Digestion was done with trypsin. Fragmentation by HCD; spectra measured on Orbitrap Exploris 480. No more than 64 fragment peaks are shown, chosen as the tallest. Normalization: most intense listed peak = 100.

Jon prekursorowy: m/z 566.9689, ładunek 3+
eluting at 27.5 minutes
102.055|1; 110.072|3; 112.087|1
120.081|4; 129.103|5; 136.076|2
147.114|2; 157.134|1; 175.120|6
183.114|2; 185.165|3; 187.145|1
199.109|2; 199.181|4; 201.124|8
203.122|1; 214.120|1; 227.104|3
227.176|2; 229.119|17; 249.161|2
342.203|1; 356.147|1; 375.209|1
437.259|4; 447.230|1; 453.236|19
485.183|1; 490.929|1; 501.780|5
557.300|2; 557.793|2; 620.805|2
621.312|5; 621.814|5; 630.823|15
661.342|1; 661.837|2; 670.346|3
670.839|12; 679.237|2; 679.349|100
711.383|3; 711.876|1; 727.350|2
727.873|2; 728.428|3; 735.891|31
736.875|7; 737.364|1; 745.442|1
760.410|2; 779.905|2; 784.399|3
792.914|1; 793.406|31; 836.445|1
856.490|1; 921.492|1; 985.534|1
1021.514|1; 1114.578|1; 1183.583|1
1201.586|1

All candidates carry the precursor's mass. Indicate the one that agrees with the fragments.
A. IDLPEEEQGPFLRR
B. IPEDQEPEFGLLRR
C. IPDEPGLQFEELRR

Candidate A: IDLPEEEQGPFLRR. Matched b and y ions per candidate: 10 for A, 2 for B and 2 for C.

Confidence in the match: very strong
Explained peaks: E immonium = 102.055, R-NH3 immonium = 112.087, F immonium = 120.081, y1 = 175.120, int(PE-CO) = 199.109, a2 = 201.124, int(PE) = 227.104, b2 = 229.119, b3 = 342.203, int(PEE) = 356.147, y7++ = 437.259, y11+++ = 453.236, y12+++ = 490.929, y8++ = 501.780, y9-H2O++ = 557.300, y9-NH3++ = 557.793, y10-H2O++ = 621.814, y10++ = 630.823, y11-H2O++ = 670.346, y11-NH3++ = 670.839, y11++ = 679.349, y6-NH3 = 728.428, y12++ = 735.891, y6 = 745.442, y13-H2O++ = 784.399, y13++ = 793.406, y7-NH3 = 856.490, y8-NH3 = 985.534, y9-NH3 = 1114.578